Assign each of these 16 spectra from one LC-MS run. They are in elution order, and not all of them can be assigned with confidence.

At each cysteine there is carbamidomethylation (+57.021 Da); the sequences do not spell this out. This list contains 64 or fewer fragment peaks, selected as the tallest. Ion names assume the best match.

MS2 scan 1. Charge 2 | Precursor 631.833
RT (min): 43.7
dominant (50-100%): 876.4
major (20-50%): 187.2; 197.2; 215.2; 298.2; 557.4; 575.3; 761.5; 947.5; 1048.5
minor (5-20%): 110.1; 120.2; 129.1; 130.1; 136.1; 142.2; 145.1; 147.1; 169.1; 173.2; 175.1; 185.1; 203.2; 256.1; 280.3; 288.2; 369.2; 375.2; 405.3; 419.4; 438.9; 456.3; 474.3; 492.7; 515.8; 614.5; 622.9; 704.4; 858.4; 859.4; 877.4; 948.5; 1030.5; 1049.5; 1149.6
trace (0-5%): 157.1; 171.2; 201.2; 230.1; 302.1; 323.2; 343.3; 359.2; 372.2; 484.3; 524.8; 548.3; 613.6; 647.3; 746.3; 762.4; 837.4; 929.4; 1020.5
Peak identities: 175.1 -> y1 +R, 375.2 -> y3 +SL, 474.3 -> y4 +V, 704.4 -> y6 +ET, 761.5 -> y7 +G, 876.4 -> y8 +N[+0.9840], 438.9 -> y8²⁺, 947.5 -> y9 +A, 1048.5 -> y10 +T, 524.8 -> y10²⁺, 1149.6 -> y11 +T, 215.2 -> b2 +IT, 157.1 -> y1-H2O, 456.3 -> y4-H2O, 557.4 -> y5-H2O, 858.4 -> y8-H2O, 859.4 -> y8-NH3, 929.4 -> y9-H2O, 1030.5 -> y10-H2O, 515.8 -> y10-H2O²⁺, 197.2 -> b2-H2O, 298.2 -> b3-H2O, 369.2 -> b4-H2O, 484.3 -> b5-H2O, 187.2 -> a2, 359.2 -> a4, 575.3 -> y5 or y11²⁺, 622.9 -> p-H2O²⁺, 762.4 -> y7 isotope, 877.4 -> y8 isotope, 948.5 -> y9 isotope, 1049.5 -> y10 isotope
Suggested sequence: ITTAN[+0.9840]GETVSLR [98%]
PTMs: deamidation on N5 | Observed mass: 1261.651 Da

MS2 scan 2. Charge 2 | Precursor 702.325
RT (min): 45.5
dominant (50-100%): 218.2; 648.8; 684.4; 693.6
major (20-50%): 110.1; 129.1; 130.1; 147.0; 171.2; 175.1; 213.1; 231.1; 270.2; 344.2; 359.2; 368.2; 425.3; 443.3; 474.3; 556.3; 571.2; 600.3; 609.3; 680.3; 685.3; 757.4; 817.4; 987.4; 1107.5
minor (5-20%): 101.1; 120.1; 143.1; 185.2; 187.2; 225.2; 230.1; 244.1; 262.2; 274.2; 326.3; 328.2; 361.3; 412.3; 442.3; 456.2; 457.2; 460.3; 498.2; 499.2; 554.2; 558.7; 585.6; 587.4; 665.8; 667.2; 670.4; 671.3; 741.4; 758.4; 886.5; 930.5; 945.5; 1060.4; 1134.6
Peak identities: 147.0 -> y1 +K, 218.2 -> y2 +A, 609.3 -> y5 +EFD, 680.3 -> y6 +A, 817.4 -> y7 +H, 930.5 -> y8 +L, 231.1 -> b2 +[+42.0106]-TS, 474.3 -> b4 +DQ, 129.1 -> y1-H2O, 213.1 -> b2-H2O, 328.2 -> b3-H2O, 456.2 -> b4-H2O, 587.4 -> b5 or y10²⁺, 693.6 -> p-H2O²⁺, 110.1 -> immonium H, 120.1 -> immonium F
Suggested sequence: [+42.0106]-TSDQLHAEFDAK [80%]
Observed mass: 1402.635 Da

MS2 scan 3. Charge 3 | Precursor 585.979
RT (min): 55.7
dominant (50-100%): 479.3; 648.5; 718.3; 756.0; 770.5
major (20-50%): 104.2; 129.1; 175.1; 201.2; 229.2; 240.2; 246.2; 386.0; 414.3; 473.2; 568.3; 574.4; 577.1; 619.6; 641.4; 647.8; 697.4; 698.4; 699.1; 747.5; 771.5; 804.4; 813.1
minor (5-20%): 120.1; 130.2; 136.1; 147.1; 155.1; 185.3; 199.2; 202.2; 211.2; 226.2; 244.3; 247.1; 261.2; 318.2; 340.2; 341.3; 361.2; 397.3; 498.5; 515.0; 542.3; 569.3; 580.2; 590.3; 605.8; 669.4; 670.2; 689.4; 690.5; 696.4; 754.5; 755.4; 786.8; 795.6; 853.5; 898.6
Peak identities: 175.1 -> y1 +R, 473.2 -> y4 +NAL, 574.4 -> y5 +T, 770.5 -> y7 +PV, 898.6 -> y8 +K, 619.6 -> y11²⁺ +PLE, 647.8 -> y12²⁺ +G, 755.4 -> y14²⁺ +NT, 246.2 -> b2 +MN, 699.1 -> b13²⁺, 229.2 -> b2-NH3, 104.2 -> immonium M, 771.5 -> y7 isotope
Suggested sequence: MNNTGPLEKPVTNALR via the M+1 peak [95%]
PTMs: none | Protein match: YomR (SPN3US_0168, G5DER1) | Observed mass: 1754.915 Da (M+1 peak)

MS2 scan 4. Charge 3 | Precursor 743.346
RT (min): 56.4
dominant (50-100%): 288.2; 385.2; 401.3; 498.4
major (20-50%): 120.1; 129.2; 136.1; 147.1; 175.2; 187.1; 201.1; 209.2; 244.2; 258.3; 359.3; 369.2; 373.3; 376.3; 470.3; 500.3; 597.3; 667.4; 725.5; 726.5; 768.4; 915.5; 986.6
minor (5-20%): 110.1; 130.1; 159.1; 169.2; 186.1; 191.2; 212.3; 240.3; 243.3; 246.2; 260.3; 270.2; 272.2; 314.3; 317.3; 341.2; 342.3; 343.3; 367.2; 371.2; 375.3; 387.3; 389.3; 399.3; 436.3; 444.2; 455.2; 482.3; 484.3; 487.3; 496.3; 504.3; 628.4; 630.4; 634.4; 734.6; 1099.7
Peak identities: 175.2 -> y1 +R, 504.3 -> y4 +AEE, 484.3 -> y8²⁺, 201.1 -> b2 +SL, 288.2 -> b3 +S, 986.6 -> b8, 1099.7 -> b9 +I, 630.4 -> b10²⁺ +C, 487.3 -> y4-NH3, 270.2 -> b3-H2O, 260.3 -> a3, 120.1 -> immonium F, 136.1 -> immonium Y
Suggested sequence: SLSFCIYDICYAKTAEER via the M+2 peak [35%]
Observed mass: 2227.016 Da (M+2 peak)

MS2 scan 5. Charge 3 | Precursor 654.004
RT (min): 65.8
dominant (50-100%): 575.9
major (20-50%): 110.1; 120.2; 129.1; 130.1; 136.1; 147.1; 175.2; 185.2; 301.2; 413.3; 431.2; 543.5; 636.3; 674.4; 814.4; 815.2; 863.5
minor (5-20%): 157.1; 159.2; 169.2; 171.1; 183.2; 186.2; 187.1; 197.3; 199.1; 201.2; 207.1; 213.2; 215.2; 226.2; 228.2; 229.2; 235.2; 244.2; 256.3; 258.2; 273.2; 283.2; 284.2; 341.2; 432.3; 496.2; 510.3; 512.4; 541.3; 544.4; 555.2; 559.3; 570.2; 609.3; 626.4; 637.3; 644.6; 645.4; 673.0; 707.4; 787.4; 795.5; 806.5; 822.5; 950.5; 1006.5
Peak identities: 147.1 -> y1 +K, 431.2 -> y5, 559.3 -> y6 +K, 674.4 -> y7 +D, 787.4 -> y8 +I, 673.0 -> y13²⁺, 814.4 -> y15²⁺ +PW, 543.5 -> y15³⁺, 575.9 -> y16³⁺ +P, 235.2 -> b2 +FS, 129.1 -> y1-H2O, 228.2 -> y2-H2O, 413.3 -> y5-H2O, 207.1 -> a2, 120.2 -> immonium F, 159.2 -> immonium W
Suggested sequence: FSPPWEVQSNIDKGAGVK via the M+1 peak [98%]
PTMs: none | Protein match: Uncharacterized protein (SPN3US_0074, G5DEG7) | Observed mass: 1958.990 Da (M+1 peak)

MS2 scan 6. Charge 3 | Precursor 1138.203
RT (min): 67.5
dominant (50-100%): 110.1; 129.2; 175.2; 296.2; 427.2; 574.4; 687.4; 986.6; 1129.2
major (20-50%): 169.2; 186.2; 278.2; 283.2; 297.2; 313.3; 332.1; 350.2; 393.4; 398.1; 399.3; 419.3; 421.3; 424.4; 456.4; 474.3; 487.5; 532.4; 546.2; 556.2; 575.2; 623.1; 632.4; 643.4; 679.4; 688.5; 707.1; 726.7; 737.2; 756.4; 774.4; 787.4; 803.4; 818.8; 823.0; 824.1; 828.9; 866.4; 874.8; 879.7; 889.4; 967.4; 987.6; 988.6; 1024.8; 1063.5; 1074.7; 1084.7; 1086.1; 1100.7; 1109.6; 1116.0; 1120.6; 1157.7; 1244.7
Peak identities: 175.2 -> y1 +R, 419.3 -> y3 +IM, 532.4 -> y4 +I, 726.7 -> y6 +GH, 889.4 -> y7 +Y, 986.6 -> y8 +P, 1100.7 -> y9 +N, 1157.7 -> y10 +G, 1244.7 -> y11 +S, 623.1 -> y11²⁺, 1063.5 -> y18²⁺, 296.2 -> b3 +ASH, 427.2 -> b4 +M, 574.4 -> b5 +F, 687.4 -> b6 +L, 774.4 -> b7 +S, 1084.7 -> b19²⁺, 278.2 -> b3-H2O, 756.4 -> b7-H2O, 823.0 -> b15-H2O²⁺, 879.7 -> b16-H2O²⁺, 110.1 -> immonium H, 575.2 -> b5 isotope, 688.5 -> b6 isotope, 987.6 -> y8 isotope
Suggested sequence: ASHMFLSPDKDGQM[+15.9949]TIYQTSGNPYGHIIMR via the M+1 peak [99%]
PTMs: oxidation on M14 | Observed mass: 3411.587 Da (M+1 peak)

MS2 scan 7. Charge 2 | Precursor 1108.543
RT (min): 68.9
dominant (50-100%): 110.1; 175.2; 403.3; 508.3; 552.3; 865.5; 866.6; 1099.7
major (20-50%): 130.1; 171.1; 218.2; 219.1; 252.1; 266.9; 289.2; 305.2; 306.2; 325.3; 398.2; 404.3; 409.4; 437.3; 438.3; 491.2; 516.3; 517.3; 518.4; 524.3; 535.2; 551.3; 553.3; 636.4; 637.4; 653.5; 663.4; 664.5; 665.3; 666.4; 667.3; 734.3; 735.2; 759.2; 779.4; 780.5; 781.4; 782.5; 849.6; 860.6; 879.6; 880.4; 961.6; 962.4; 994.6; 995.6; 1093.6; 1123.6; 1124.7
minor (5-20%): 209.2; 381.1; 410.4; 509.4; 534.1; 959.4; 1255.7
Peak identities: 175.2 -> y1 +R, 508.3 -> y4 +FGE, 637.4 -> y5 +E, 961.6 -> y8 +PIN, 171.1 -> b2 +GI, 398.2 -> b5 +VGA, 653.5 -> b7 +VR, 865.5 -> b9 +PD, 994.6 -> b10 +E, 1123.6 -> b11 +E, 491.2 -> y4-NH3, 734.3 -> y6-NH3, 636.4 -> b7-NH3, 509.4 -> y4 isotope, 1124.7 -> b11 isotope
Suggested sequence: GIVGAVRPDEEMPINEFGER via the M+1 peak [99%]
PTMs: none | Protein match: DNA-directed RNA polymerase (SPN3US_0034, G5DEC7) | Observed mass: 2215.071 Da (M+1 peak)

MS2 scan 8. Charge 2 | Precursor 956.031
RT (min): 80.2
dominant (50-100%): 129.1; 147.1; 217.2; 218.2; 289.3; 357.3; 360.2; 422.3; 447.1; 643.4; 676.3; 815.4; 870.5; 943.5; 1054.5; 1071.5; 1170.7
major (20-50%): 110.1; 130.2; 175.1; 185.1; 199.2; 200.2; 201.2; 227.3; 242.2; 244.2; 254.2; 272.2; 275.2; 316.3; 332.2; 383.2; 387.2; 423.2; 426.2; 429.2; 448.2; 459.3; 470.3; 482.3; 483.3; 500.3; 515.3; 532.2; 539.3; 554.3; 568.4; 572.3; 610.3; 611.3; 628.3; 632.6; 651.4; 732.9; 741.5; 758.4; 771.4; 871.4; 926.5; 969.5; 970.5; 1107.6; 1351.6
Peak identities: 147.1 -> y1 +K, 218.2 -> y2 +A, 289.3 -> y3 +A, 360.2 -> y4 +A, 459.3 -> y5 +V, 572.3 -> y6 +L, 643.4 -> y7 +A, 758.4 -> y8 +N[+0.9840], 815.4 -> y9 +G, 943.5 -> y10 +Q, 1071.5 -> y11 +Q, 1170.7 -> y12 +V, 185.1 -> b2 +IA, 272.2 -> b3 +S, 500.3 -> b5 +LD, 628.3 -> b6 +Q, 741.5 -> b7 +L, 129.1 -> y1-H2O, 554.3 -> y6-H2O, 482.3 -> b5-H2O, 610.3 -> b6-H2O, 244.2 -> a3, 357.3 -> a4
Suggested sequence: IASLDQLVQQGN[+0.9840]ALVAAAK [98%]
PTMs: deamidation on N12 | Protein match: Putative major capsid protein (SPN3US_0075, G5DEG8) | Observed mass: 1910.047 Da

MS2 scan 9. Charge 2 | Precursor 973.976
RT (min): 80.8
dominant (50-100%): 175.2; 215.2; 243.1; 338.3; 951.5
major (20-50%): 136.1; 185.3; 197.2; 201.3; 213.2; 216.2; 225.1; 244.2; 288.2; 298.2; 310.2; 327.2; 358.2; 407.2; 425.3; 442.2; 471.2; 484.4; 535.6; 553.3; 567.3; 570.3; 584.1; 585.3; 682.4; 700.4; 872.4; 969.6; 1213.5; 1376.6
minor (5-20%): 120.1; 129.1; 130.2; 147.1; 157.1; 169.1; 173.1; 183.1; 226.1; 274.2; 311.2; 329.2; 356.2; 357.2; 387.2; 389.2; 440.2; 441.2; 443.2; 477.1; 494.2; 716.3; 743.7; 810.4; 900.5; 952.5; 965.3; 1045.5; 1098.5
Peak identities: none
Suggested sequence: none found
Observed mass: 1945.937 Da

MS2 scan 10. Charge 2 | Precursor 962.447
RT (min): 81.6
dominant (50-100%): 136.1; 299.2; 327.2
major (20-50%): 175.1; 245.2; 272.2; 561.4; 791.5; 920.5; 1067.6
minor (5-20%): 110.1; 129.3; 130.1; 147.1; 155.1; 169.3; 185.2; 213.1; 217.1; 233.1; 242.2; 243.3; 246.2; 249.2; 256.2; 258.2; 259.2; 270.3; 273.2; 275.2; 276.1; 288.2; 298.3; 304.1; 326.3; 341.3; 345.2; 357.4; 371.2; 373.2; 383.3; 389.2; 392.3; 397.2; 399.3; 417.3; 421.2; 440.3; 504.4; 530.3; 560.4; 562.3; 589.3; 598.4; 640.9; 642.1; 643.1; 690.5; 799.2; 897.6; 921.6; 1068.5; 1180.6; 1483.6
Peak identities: 175.1 -> y1 +R, 288.2 -> y2 +L, 417.3 -> y3 +E, 504.4 -> y4 +S, 561.4 -> y5 +G, 690.5 -> y6 +E, 791.5 -> y7 +T, 920.5 -> y8 +E, 1067.6 -> y9 +F, 1180.6 -> y10 +L, 1483.6 -> y13 +N[+0.9840]GM, 799.2 -> y14²⁺ +L, 327.2 -> b2 +YY, 440.3 -> b3 +L, 270.3 -> y2-H2O, 399.3 -> y3-H2O, 299.2 -> a2, 562.3 -> y5 isotope, 921.6 -> y8 isotope, 1068.5 -> y9 isotope
Suggested sequence: YYLN[+0.9840]GMLFETEGSELR via the M+1 peak [90%]
PTMs: deamidation on N4 | Observed mass: 1922.879 Da (M+1 peak)

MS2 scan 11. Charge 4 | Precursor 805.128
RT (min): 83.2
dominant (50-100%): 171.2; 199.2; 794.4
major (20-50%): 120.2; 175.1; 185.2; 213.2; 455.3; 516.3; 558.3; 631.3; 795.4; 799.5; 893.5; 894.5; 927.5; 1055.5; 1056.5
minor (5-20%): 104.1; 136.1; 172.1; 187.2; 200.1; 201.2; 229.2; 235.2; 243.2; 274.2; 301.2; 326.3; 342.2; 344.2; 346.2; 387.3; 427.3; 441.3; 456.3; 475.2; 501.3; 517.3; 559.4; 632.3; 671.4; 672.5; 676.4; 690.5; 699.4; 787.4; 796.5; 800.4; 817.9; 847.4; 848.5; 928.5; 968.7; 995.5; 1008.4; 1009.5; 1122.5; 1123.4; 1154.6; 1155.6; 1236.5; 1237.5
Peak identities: 175.1 -> y1 +R, 274.2 -> y2 +V, 387.3 -> y3 +L, 516.3 -> y4 +E, 631.3 -> y5 +D, 794.4 -> y6 +Y, 893.5 -> y7 +V, 1008.4 -> y8 +D, 1122.5 -> y9 +N, 1236.5 -> y10 +N, 199.2 -> b2 +VV, 346.2 -> b3 +F, 171.2 -> a2, 104.1 -> immonium M, 120.2 -> immonium F, 136.1 -> immonium Y, 517.3 -> y4 isotope, 632.3 -> y5 isotope, 795.4 -> y6 isotope, 894.5 -> y7 isotope, 1237.5 -> y10 isotope
Suggested sequence: VVFSSSNIHYLQGGSDGTMNNDVYDELVR via the M+1 peak [98%]
PTMs: none | Protein match: Putative tail sheath protein (SPN3US_0256, G5DEZ9) | Observed mass: 3216.483 Da (M+1 peak)

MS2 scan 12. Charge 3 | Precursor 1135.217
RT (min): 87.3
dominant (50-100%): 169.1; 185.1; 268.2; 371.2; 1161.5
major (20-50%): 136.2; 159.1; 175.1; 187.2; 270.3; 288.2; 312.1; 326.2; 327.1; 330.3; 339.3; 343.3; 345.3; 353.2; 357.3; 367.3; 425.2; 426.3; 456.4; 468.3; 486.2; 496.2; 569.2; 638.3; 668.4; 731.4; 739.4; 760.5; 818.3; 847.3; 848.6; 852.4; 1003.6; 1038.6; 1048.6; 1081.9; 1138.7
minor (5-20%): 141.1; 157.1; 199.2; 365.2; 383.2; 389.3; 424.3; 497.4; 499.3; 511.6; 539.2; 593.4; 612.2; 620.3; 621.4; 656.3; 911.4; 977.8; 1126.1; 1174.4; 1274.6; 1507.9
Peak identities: 731.4 -> y6, 818.3 -> y7 +S, 1048.6 -> y9 +TE, 1081.9 -> y20²⁺, 1138.7 -> y21²⁺ +L, 1174.4 -> y22²⁺ +A, 1507.9 -> y29²⁺, 187.2 -> b2 +GE, 288.2 -> b3 +T, 389.3 -> b4 +T, 486.2 -> b5 +P, 656.3 -> b7 +AV, 345.3 -> y3-H2O, 169.1 -> b2-H2O, 371.2 -> b4-H2O, 468.3 -> b5-H2O, 539.2 -> b6-H2O, 638.3 -> b7-H2O, 159.1 -> a2, 847.3 -> b18-H2O²⁺ or y15²⁺, 911.4 -> y16²⁺ or b19-H2O²⁺, 1038.6 -> y19²⁺ or b11-H2O
Suggested sequence: GETTPAVVETAALSAAIQEESVAETESPRDESK via the M+1 peak [90%]
PTMs: none | Observed mass: 3402.629 Da (M+1 peak)

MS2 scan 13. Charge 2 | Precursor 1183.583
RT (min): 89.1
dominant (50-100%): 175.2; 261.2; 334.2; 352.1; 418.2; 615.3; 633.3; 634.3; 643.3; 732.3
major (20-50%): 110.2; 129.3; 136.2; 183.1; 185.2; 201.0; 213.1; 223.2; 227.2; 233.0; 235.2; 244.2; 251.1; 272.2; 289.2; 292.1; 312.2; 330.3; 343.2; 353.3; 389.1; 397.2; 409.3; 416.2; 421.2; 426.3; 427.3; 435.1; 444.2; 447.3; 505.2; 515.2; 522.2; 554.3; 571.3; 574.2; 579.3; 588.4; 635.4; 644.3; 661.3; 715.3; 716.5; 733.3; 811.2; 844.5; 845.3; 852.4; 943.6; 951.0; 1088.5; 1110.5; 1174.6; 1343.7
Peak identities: 175.2 -> y1 +R, 574.2 -> y5, 661.3 -> y6 +S, 1088.5 -> y10, 1343.7 -> y13 +GVV, 289.2 -> b2 +[+26.0157]-YV, 418.2 -> b3 +E, 505.2 -> b4 +S, 633.3 -> b5 +Q, 615.3 -> b5-H2O, 261.2 -> a2, 715.3 -> b6-NH3 or y7-NH3, 732.3 -> y7 or b6, 1174.6 -> p-H2O²⁺, 136.2 -> immonium Y
Suggested sequence: [+26.0157]-YVESQVYQGVVENLASEQAAR [90%]
PTMs: an acetaldehyde adduct on the N-terminus | Observed mass: 2365.151 Da

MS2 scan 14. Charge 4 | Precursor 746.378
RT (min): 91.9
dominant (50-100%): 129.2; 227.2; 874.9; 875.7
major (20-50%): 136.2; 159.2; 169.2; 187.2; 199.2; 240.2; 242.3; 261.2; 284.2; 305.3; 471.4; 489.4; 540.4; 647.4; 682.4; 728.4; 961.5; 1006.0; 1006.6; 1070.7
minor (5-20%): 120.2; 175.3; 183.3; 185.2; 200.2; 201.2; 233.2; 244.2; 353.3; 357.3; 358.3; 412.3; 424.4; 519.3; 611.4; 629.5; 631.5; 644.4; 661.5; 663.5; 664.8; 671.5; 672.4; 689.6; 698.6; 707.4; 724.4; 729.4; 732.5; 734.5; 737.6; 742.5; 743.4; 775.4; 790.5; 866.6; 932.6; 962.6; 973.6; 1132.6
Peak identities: 305.3 -> y3 +SAK, 647.4 -> y6 +GWV, 775.4 -> y7 +Q, 961.5 -> y9 +SV, 540.4 -> b6, 671.5 -> b7 +M, 742.5 -> b8 +A, 471.4 -> b10²⁺ +QA, 707.4 -> b16²⁺, 129.2 -> y1-H2O, 201.2 -> y2-NH3, 629.5 -> y6-H2O, 724.4 -> b8-H2O, 698.6 -> b16-H2O²⁺, 159.2 -> immonium W
Suggested sequence: GGGRPDMAQAGGTDAAALPAALASVQGWVSAK via the M+1 peak [90%]
PTMs: none | Observed mass: 2981.483 Da (M+1 peak)

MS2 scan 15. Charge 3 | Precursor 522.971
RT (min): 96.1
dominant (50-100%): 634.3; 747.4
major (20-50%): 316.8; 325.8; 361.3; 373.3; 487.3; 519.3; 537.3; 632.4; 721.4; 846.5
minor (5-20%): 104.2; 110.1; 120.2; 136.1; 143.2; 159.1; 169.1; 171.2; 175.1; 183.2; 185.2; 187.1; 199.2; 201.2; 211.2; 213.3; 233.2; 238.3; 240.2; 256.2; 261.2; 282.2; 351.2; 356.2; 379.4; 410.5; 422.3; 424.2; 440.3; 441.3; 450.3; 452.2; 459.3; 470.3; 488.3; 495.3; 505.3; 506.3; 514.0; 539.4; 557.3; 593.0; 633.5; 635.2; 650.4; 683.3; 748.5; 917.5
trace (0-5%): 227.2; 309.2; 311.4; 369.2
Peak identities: 175.1 -> y1 +R, 373.3 -> y3 +PT, 187.1 -> y3²⁺, 487.3 -> y4 +N, 634.3 -> y5 +F, 747.4 -> y6 +L, 846.5 -> y7 +V, 424.2 -> y7²⁺, 917.5 -> y8 +A, 459.3 -> y8²⁺, 211.2 -> b2 +[+26.0157]-IA, 282.2 -> b3 +A, 379.4 -> b4 +P, 450.3 -> b5 +A, 537.3 -> b6 +S, 650.4 -> b7 +L, 325.8 -> b7²⁺, 721.4 -> b8 +A, 361.3 -> b8²⁺, 356.2 -> y3-NH3, 470.3 -> y4-NH3, 519.3 -> b6-H2O, 632.4 -> b7-H2O, 316.8 -> b7-H2O²⁺, 183.2 -> a2, 351.2 -> a4, 422.3 -> a5, 120.2 -> immonium F, 488.3 -> y4 isotope, 633.5 -> b7-H2O isotope, 635.2 -> y5 isotope, 748.5 -> y6 isotope
Suggested sequence: [+26.0157]-IAAPASLAVLFNPTR [75%]
Observed mass: 1565.891 Da

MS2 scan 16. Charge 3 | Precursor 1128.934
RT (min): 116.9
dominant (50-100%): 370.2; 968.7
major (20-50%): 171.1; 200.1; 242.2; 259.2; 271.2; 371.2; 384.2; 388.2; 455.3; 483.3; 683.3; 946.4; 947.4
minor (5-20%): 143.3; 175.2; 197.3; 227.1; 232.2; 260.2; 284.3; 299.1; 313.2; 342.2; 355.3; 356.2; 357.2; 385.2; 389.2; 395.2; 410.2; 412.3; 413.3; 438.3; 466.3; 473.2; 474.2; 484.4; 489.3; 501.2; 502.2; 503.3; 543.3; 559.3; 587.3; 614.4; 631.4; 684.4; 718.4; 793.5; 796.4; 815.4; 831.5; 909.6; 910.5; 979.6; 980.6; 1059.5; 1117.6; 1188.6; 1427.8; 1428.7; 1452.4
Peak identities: 175.2 -> y1 +R, 489.3 -> y4 +SNL, 683.3 -> y6 +GH, 796.4 -> y7 +L, 909.6 -> y8 +L, 980.6 -> y9 +A, 1117.6 -> y10 +H, 559.3 -> y10²⁺, 1188.6 -> y11 +A, 171.1 -> b2 +VA, 242.2 -> b3 +A, 370.2 -> b4 +Q, 483.3 -> b5 +I, 271.2 -> y2-NH3, 384.2 -> y3-H2O, 466.3 -> b5-NH3, 342.2 -> a4 or y6²⁺, 455.3 -> a5 or y8²⁺, 371.2 -> b4 isotope, 484.4 -> b5 isotope, 684.4 -> y6 isotope, 910.5 -> y8 isotope
Suggested sequence: VAAQIPN[+0.9840]GSTLFIDIGTTPEAVAHALLGHSNLR [35%]
Observed mass: 3383.780 Da

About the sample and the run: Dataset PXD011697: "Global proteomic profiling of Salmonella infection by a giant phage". organism=Salmonella phage SPN3US. Recorded for this sample: material: cells; medium: M9CA medium with glucose. Enzyme: trypsin. The spectra were recorded on Orbitrap Fusion Lumos. Fragment m/z values are accurate only to about 0.5.